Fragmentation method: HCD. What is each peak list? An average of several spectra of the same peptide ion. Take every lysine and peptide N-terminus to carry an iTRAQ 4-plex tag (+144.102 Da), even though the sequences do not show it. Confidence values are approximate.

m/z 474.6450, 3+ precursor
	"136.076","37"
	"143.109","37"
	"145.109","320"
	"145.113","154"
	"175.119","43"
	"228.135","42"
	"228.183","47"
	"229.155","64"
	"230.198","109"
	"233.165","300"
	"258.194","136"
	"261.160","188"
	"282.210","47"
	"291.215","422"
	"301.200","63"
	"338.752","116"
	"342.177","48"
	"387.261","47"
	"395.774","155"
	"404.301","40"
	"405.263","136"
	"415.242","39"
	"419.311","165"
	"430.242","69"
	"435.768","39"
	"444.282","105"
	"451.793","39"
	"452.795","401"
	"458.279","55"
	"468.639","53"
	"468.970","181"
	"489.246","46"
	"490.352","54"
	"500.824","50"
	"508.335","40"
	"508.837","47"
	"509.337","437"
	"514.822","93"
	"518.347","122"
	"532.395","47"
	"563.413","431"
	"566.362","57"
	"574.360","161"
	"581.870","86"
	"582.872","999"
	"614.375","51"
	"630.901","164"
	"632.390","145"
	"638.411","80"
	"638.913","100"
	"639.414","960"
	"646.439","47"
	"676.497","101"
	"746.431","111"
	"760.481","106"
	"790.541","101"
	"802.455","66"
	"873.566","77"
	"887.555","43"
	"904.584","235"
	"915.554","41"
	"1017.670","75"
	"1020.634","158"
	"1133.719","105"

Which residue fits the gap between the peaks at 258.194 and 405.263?
Spacing 147.069 -> phenylalanine (F), residue mass 147.068.

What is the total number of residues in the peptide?
It contains 8 residues.

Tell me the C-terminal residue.
Lysine, written K.

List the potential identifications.
1. IFINNIKK (prob. 0.99)

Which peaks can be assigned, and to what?
cleaved tag = 145.109 | int IN = 228.135 | a1 = 230.198 | int FI-CO = 233.165 | b1 = 258.194 | int FI = 261.160 | y2++ = 282.210 | y1 = 291.215 | y3++ = 338.752 | int INN = 342.177 | y4++ = 395.774 | b2 = 405.263 | y5-NH3++ = 444.282 | y5++ = 452.795 | prec-H2O+++ = 468.639 | prec-NH3+++ = 468.970 | int FINN = 489.246 | a3 = 490.352 | y6-NH3++ = 500.824 | y6++ = 509.337 | b3 = 518.347 | y2 = 563.413 | b7++ = 566.362 | y7-NH3++ = 574.360 | y7++ = 582.872 | b4-H2O = 614.375 | b4 = 632.390 | y3 = 676.497 | b5 = 746.431 | y4 = 790.541 | y5-NH3 = 887.555 | y5 = 904.584 | y6 = 1017.670

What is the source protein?
Merozoite surface protein 1 (MSP1, Q8I0U8), residues 472 to 479.

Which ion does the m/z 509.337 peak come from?
The ion y6++ gives the peak at m/z 509.337; it corresponds to the last 6 residues (INNIKK), charge 2+.

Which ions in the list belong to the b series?
b1, b2, b3, b4, b5 and b7.

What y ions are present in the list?
y1, y2, y3, y4, y5, y6 and y7.